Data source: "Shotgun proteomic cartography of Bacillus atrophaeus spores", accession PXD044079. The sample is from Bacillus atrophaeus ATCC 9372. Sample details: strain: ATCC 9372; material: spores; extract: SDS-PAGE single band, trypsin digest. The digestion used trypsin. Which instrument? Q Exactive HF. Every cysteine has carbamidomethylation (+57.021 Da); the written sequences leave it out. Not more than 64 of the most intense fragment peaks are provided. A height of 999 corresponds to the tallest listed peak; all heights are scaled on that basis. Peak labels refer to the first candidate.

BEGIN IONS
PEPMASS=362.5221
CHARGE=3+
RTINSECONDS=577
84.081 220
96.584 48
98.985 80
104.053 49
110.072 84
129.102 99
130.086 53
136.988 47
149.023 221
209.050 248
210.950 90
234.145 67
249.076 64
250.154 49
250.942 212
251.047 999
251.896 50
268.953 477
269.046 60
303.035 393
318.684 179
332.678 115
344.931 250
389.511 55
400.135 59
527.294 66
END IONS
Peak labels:
ion	m/z
K-NH3 immonium	84.081
M immonium	104.053
H immonium	110.072
y1-H2O	129.102
y1-NH3	130.086
y2	234.145
b6(2+)	332.678
b5	527.294
Shortlist:
  AIRGEHGMSK (prob. 90%)
PTMs: none; Elemental formula: C44H76N16O14S; Calculated monoisotopic mass: 1084.5448 Da; Intensity explained: 17%; Bonds covered: 3 of 9; Protein match: GTPase Obg (obgE, A0ABM5LZJ7); Organism: Bacillus atrophaeus; Neutral mass: 1084.544 Da